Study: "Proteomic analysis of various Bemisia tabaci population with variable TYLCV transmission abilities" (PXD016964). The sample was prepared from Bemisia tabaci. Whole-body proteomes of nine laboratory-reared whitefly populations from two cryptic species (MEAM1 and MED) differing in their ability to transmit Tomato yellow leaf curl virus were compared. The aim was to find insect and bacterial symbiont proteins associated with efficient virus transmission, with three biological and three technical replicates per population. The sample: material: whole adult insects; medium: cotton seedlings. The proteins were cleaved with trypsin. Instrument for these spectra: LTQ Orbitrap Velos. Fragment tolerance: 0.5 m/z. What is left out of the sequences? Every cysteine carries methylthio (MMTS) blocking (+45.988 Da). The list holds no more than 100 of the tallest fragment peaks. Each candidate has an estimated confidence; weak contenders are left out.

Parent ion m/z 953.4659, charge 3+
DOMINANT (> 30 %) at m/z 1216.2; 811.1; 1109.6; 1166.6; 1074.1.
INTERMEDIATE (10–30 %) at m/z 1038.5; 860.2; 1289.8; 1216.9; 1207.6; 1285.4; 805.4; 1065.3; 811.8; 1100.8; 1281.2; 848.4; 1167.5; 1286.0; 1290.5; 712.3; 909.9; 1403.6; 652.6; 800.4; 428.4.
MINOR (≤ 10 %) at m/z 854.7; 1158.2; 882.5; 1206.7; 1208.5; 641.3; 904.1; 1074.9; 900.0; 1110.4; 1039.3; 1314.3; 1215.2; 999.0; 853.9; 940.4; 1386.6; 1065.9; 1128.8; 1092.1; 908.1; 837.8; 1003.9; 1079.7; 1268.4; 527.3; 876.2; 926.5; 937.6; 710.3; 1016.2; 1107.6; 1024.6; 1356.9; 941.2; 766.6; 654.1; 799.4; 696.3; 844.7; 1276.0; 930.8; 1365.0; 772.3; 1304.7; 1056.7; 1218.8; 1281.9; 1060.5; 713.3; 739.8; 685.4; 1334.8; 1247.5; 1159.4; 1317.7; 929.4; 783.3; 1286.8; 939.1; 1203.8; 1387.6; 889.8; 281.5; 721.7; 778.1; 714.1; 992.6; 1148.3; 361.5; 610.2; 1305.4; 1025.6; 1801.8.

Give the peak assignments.
y4 (527.3); y5 (641.3); y6 (712.3); y7 (783.3); y10 (1038.5); y11 (1166.6); y15(2+) (778.1); y20(2+) (1079.7); y23(2+) (1207.6); b8 (800.4); b9 (929.4); b12 (1304.7); b13 (1403.6); b21(2+) (1074.1); b22(2+) (1109.6); b24(2+) (1216.2); b25(2+) (1289.8); b21-H2O(2+) (1065.3); b22-H2O(2+) (1100.8); y6 M+1 (713.3); y10 M+1 (1039.3); y11 M+1 (1167.5)

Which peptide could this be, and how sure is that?
TLTEGQAVEFEVVSSDKGPTAANVFCL (probable)

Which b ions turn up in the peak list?
b8, b9, b12, b13, b21, b22, b24 and b25.

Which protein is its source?
CSD domain-containing protein (BEMITA_LOCUS9841, A0A9P0CFB4), residues 65 to 91.

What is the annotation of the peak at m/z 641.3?
The ion y5 accounts for m/z 641.3: the last 5 residues (NVFCL), charge 1+.

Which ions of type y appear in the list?
y4, y5, y6, y7, y10, y11, y15, y20 and y23.